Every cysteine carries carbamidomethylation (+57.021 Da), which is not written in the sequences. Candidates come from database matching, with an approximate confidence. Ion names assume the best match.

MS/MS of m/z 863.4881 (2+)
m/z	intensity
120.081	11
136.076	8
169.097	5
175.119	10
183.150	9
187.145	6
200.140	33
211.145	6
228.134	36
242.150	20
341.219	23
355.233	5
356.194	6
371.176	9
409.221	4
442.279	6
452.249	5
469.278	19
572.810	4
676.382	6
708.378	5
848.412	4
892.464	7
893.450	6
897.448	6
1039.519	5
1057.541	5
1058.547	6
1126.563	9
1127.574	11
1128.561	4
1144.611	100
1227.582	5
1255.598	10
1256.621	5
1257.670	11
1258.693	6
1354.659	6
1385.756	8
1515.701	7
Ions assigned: y1 (175.119), y3 (409.221), y11 (1144.611), y11 2+ (572.810), y13 (1385.756), b2 (228.134), b3 (341.219), b4 (469.278), a2 (200.140), IP-CO internal (183.150), IP internal (211.145), IQ internal (242.150), IIQ internal (355.233), Imm-F (120.081)
Possible peptides:
#1 NIIQIPSGNGPIISFR (confidence 90%)
Monoisotopic mass: 1724.9574 Da | Mass error: +2.5 ppm | Share of listed intensity explained: 63% | Bonds covered: 6 of 15 | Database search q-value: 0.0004 | Residues the ladder does not order: N1-I2, P6-I13, S14-F15

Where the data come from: Proteolysis: trypsin. How were the ions fragmented? By HCD.